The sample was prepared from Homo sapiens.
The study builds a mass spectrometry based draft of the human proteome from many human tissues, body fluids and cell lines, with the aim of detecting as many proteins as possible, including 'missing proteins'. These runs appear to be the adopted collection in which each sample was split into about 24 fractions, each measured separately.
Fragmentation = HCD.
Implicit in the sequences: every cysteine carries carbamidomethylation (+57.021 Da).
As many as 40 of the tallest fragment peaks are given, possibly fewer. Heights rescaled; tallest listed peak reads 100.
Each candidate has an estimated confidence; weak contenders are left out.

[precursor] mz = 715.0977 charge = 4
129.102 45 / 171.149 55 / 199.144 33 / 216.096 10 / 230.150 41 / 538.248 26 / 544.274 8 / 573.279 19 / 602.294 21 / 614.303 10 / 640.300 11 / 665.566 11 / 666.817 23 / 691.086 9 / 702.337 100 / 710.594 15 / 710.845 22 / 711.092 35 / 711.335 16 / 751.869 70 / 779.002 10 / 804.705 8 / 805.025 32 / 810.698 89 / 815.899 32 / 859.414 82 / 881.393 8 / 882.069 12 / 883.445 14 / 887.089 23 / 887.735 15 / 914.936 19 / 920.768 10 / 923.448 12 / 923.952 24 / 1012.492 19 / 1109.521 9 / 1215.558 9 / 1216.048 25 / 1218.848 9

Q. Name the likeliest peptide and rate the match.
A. VVTKPDDQEQSQVAEKPMEGESRNR
Certainty: 99%

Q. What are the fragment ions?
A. 171.149: a2, 199.144: b2, 216.096: internal QS, 230.150: internal TK, 538.248: y9²⁺, 544.274: y14³⁺, 573.279: y15³⁺, 602.294: y10²⁺, 614.303: b11²⁺, 640.300: y22⁴⁺, 665.566: y23⁴⁺, 666.817: y11²⁺, 702.337: y12²⁺, 710.594: p-H2O⁴⁺, 710.845: p-NH3⁴⁺, 711.092: p-NH3⁴⁺ M+1, 751.869: y13²⁺, 810.698: y21³⁺, 815.899: y14²⁺, 859.414: y15²⁺, 883.445: b8, 887.089: y23³⁺, 914.936: y16-NH3²⁺, 923.448: y16²⁺, 923.952: y16²⁺ M+1, 1012.492: b9, 1109.521: y19²⁺, 1215.558: y21²⁺